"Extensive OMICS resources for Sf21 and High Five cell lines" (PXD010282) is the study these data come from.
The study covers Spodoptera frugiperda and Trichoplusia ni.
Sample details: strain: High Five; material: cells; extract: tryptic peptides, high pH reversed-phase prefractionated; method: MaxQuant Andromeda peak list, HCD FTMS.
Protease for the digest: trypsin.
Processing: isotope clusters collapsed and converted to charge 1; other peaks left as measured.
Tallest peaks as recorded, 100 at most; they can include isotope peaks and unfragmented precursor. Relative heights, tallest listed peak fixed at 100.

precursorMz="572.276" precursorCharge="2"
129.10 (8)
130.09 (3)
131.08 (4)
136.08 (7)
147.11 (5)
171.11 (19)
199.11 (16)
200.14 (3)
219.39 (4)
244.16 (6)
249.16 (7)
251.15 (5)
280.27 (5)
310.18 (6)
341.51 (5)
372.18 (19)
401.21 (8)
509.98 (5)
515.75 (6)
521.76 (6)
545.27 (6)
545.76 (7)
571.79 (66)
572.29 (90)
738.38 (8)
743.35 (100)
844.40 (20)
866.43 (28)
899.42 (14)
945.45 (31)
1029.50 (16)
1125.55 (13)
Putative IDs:
1. TPTTPNMPER 99%
Chemical formula: C47H78N14O17S | Intensity explained: 40% | Bond coverage: 5 of 9 | Taxon: Trichoplusia ni | Neutral mass: 1142.537 Da | Stretches of unproven order: P5-M7, P8-R10
Interpreted peaks: 743.35 (b(7)) | 945.45 (y(8)) | 844.40 (y(7)) | 372.18 (y(6)(2+)) | 171.11 (a(2)) | 199.11 (b(2)) | 401.21 (b(4)) | 521.76 (y(9)(2+))